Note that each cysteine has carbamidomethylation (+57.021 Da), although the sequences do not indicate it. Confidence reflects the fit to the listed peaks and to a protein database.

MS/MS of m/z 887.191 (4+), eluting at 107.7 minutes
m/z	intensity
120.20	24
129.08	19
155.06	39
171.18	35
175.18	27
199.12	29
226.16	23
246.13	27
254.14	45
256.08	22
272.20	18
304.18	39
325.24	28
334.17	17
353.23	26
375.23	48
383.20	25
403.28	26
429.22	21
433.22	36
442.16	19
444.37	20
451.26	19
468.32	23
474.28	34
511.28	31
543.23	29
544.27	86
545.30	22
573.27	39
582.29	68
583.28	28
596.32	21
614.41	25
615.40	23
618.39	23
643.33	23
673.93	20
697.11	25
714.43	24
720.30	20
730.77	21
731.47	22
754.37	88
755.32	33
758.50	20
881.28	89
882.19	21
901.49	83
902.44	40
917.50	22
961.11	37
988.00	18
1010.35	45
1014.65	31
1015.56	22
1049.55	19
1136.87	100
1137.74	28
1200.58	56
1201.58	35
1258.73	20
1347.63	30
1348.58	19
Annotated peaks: {"120.20": "Imm-F", "171.18": "a2", "175.18": "y1", "199.12": "b2", "246.13": "y2", "256.08": "b3", "383.20": "y3", "403.28": "b4", "451.26": "y9 2+", "511.28": "y5", "573.27": "b6", "582.29": "y6", "583.28": "y6 isotope", "673.93": "y20 3+", "730.77": "y14 2+", "731.47": "b8", "754.37": "y8", "755.32": "y8 isotope", "901.49": "y9", "902.44": "y9 isotope", "1010.35": "y20 2+", "1014.65": "y10", "1015.56": "y10 isotope", "1136.87": "y23 2+", "1200.58": "y12", "1201.58": "y12 isotope", "1347.63": "y13", "1348.58": "y13 isotope"}
Sequence: VVGFVASAPGFGGQPGVVN(deam)GASELFGEIFGDAGAHAR
How sure: 0.85
Could also be: anything else [0.15]
PTMs: deamidation on N19; Chemical formula: C160H237N43O49; Backbone bonds with an ion: 18 of 36; Measured neutral mass: 3544.735 Da; Order not fixed by the main ion series: V5-A6, S7-A8, P9-Q14, P15-V17, V18-E23, G26-E27, G30-D31, G33-A34

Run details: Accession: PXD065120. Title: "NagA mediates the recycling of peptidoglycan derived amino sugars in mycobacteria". The biological material was derived from Mycolicibacterium smegmatis. The sample: material: whole cells; medium: Middlebrook 7H9; time: mid-exponential phase (OD600 0.8); genotype: wild type. Peptides were generated by digestion with trypsin. Which instrument? Orbitrap Fusion. MS2 resolution: low (0.5 m/z tolerance).